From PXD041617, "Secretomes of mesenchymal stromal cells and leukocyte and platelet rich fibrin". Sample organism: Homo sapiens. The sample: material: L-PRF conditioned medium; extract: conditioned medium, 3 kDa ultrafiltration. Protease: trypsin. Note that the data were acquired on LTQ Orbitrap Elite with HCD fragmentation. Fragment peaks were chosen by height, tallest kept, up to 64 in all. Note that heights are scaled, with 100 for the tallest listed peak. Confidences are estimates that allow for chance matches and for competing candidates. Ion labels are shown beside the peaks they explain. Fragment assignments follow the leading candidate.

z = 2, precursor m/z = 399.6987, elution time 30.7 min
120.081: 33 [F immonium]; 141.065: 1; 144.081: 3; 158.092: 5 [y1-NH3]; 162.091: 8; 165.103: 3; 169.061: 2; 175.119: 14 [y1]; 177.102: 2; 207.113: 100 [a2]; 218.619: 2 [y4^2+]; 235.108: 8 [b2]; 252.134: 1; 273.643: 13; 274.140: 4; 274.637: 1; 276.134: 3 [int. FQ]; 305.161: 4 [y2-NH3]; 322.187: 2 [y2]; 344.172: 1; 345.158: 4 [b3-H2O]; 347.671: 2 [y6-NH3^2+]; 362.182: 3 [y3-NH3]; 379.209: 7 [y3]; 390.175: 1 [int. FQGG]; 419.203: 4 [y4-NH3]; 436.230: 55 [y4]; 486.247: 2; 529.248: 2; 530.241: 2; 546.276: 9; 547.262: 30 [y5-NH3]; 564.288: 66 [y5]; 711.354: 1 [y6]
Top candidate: SFQGGFR, 0.99
Mods: none | Molecular formula: C36H51N11O10 | Error: +1.0 ppm | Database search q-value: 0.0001 | Precursor neutral mass: 797.383 Da | Peptide ends: one end was not made by the enzyme | Order not shown by the fragments: none